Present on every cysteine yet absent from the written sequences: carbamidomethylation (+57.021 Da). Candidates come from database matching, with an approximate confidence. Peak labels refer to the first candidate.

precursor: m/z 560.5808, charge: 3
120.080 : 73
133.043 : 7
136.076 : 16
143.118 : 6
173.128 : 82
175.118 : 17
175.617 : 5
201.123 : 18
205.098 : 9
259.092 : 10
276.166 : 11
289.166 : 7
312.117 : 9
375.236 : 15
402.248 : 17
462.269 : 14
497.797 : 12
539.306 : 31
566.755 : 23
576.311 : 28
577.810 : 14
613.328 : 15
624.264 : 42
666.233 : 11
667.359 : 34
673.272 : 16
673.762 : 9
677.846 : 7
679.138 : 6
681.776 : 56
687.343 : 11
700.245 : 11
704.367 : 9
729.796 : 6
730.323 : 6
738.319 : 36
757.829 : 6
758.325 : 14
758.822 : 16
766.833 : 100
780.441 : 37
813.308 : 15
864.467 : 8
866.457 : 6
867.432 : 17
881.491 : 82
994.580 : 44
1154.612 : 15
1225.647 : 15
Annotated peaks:
y1: 175.118
y2: 276.166
y3: 375.236
y4: 462.269
y5: 576.311
y6: 704.367
y7: 867.432
y9 2+: 566.755
y10 2+: 624.264
y11 2+: 681.776
y12 2+: 738.319
y13 2+: 766.833
b2: 205.098
b7: 813.308
y6-NH3: 687.343
y11-NH3 2+: 673.272
y12-NH3 2+: 729.796
y13-H2O 2+: 757.829
y13-NH3 2+: 758.325
int VT-CO: 173.128
int VT: 201.123
immonium F: 120.080
immonium Y: 136.076
y13-NH3 2+ iso1: 758.822
Putative peptide: FGIDDQDYQNSVTR plus a sodium ion in place of a proton (+21.982 Da), site not determined (high)
Source protein: Phosphatidylinositol 5-phosphate 4-kinase type-2 beta (Pip4k2b, O88377)
Position in protein: 110-123
Taxon: Rattus norvegicus
Measured neutral mass: 1678.721 Da

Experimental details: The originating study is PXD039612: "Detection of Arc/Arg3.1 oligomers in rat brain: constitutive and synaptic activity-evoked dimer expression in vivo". The analysed material came from Rattus norvegicus. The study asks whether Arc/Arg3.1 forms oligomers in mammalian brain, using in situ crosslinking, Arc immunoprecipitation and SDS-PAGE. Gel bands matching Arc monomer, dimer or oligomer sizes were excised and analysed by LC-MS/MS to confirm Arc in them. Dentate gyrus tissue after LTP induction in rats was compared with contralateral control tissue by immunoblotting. The sample was digested using trypsin. Instrument = Orbitrap Exploris 480; fragmentation = HCD.